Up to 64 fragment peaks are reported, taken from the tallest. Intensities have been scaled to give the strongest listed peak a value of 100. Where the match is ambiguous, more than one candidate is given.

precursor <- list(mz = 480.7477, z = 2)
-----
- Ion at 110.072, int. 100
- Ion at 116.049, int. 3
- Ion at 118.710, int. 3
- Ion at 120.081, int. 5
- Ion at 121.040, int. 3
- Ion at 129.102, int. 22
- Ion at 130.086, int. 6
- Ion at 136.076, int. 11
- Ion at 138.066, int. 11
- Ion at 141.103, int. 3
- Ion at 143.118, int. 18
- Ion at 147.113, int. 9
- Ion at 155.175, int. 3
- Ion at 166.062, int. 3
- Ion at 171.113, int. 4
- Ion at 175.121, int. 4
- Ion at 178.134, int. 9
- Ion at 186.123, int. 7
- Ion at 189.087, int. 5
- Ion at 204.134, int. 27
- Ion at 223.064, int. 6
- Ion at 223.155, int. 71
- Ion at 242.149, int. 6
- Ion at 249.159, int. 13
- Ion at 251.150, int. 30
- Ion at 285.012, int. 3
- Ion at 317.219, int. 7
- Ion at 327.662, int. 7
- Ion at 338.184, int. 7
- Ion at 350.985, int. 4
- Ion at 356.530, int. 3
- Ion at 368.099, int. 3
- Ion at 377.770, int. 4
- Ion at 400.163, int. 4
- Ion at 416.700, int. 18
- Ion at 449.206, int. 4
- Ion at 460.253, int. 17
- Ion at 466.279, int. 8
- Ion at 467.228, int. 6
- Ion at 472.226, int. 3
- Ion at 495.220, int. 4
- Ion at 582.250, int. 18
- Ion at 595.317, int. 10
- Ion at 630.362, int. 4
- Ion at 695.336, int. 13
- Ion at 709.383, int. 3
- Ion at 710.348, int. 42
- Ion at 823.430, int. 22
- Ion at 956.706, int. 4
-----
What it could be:
1. HIDEYRK 0.99
Monoisotopic mass: 959.4825 Da; Precursor mass error: -1.7 ppm; Matched intensity: 58%; Bonds covered: 5 of 6; Residues the ladder does not order: Y5-R6
Fragment matches: [(147.113, "y1 +K"), (466.279, "y3 +YR"), (595.317, "y4 +E"), (710.348, "y5 +D"), (823.430, "y6 +I"), (251.150, "b2 +HI"), (495.220, "b4 +DE"), (129.102, "y1-H2O"), (130.086, "y1-NH3"), (223.155, "a2"), (338.184, "a3"), (467.228, "a4"), (110.072, "H immonium"), (136.076, "Y immonium")]

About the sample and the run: Species sampled: Salmo salar. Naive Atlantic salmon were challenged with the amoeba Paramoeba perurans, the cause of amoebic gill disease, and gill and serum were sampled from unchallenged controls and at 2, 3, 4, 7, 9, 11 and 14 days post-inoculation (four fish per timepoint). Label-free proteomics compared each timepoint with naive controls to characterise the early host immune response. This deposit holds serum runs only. Sample details: material: blood serum. Proteins were proteolysed with trypsin. Note that the data were acquired on Q Exactive with HCD fragmentation.